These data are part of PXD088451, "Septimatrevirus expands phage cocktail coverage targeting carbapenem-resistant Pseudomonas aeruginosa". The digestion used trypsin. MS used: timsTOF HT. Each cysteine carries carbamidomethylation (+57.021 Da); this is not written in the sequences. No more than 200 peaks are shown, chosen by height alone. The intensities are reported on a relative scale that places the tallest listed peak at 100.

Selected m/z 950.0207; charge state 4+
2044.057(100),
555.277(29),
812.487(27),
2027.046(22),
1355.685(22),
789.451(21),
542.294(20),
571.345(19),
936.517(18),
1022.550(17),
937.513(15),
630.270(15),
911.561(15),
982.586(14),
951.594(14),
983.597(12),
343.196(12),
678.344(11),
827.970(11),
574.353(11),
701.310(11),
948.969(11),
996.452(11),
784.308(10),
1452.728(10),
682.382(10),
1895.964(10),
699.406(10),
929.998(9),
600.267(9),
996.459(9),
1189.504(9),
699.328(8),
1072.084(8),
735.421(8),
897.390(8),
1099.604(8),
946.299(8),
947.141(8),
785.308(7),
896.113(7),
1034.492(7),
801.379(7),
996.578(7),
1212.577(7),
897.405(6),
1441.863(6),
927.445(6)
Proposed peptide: SAIAQALLDLFLNVNAVPASSTGEAM(+15.99)TLAVLQPVLDK (highly likely, 90%)
Mods: oxidation on M26; Theoretical neutral mass: 3796.0332 Da; Bonds covered: 10 of 36; From protein: Uncharacterized protein (A0A6M4B9K2); Protein positions: 357-393; Observed mass: 3796.054 Da; Order not fixed by the main ion series: S1-A4, Q5-A6, L7-L10, F11-A16, P18-L28, P33-K37
Assigned peaks: [(343.196, "b4"), (542.294, "b6"), (571.345, "y5"), (682.382, "y6-NH3"), (699.406, "y6"), (812.487, "y7"), (911.561, "y8"), (982.586, "y9"), (983.597, "y9 iso1"), (996.578, "b10"), (1022.550, "y20^2"), (1072.084, "y21^2"), (2027.046, "y20-NH3"), (2044.057, "y20")]